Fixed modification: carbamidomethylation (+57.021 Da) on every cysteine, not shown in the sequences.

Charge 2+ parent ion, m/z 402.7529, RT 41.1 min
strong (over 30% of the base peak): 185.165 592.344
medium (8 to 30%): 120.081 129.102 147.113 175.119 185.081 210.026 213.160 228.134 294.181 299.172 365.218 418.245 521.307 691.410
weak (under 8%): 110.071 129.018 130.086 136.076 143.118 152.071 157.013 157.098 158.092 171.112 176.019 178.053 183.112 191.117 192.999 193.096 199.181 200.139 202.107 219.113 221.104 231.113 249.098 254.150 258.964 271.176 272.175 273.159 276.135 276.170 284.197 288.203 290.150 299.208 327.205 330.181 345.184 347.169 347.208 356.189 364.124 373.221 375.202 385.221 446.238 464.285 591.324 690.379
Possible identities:
* LVAGVAFK (99%)
Mods: none | Error: +0.9 ppm | Intensity explained: 73% | Residues whose order the peaks leave open: none
Fragment ions:
mz,ion
120.081,immonium F
129.102,y1-H2O
130.086,y1-NH3
143.118,int VA-CO
147.113,y1
157.098,int GV
171.112,int VA
185.165,a2
191.117,int AF-CO
213.160,b2
219.113,int AF
228.134,int VAG
276.170,y2-H2O
284.197,b3
294.181,y2
299.172,int AGVA
327.205,int VAGV
347.208,y3-H2O
365.218,y3
375.202,int GVAF
464.285,y4
521.307,y5
592.344,y6
691.410,y7

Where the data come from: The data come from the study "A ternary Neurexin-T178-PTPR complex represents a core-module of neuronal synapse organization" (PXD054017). The study covers Mus musculus and Rattus norvegicus. The protein sample was treated with trypsin for digestion.